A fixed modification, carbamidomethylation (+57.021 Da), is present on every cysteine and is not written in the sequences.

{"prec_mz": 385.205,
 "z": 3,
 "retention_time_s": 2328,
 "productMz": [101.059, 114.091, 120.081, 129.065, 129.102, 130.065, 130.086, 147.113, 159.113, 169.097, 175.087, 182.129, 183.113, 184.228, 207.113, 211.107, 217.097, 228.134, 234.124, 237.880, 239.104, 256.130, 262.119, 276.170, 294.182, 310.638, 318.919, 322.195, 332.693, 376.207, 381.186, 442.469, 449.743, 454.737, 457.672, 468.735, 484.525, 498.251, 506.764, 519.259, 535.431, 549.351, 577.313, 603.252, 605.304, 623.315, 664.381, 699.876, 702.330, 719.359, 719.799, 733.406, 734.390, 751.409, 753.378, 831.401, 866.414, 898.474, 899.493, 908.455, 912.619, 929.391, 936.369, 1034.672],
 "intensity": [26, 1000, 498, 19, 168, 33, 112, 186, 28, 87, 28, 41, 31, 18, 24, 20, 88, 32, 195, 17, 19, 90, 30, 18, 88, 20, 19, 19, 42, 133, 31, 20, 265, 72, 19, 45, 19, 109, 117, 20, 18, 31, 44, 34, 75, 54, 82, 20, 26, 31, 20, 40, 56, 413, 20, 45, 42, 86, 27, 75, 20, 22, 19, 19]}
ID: [Acetyl]-VNFSDRVFK
Reliability: 99%
Also possible: nothing close
Chemical formula: C53H80N14O15
Intensity explained: 74%
Bond coverage: 8 of 8
Protein's organism: Homo sapiens
Precursor neutral mass: 1152.593 Da
Peak annotations: 147.113 -> y1; 294.182 -> y2; 549.351 -> y4; 664.381 -> y5; 332.693 -> y5^2; 751.409 -> y6; 376.207 -> y6^2; 898.474 -> y7; 449.743 -> y7^2; 506.764 -> y8^2; 256.130 -> b2; 381.186 -> b6^2; 129.102 -> y1-H2O; 130.086 -> y1-NH3; 276.170 -> y2-H2O; 733.406 -> y6-H2O; 734.390 -> y6-NH3; 498.251 -> y8-NH3^2; 239.104 -> b2-NH3; 114.091 -> a1; 228.134 -> a2; 234.124 -> internal NF-CO; 262.119 -> internal NF; 120.081 -> Imm-F

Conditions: organism=Homo sapiens. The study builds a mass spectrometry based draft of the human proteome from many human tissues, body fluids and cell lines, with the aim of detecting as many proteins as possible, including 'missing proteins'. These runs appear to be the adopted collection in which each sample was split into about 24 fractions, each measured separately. Enzyme used for proteolysis: trypsin. Fragmentation was carried out by HCD.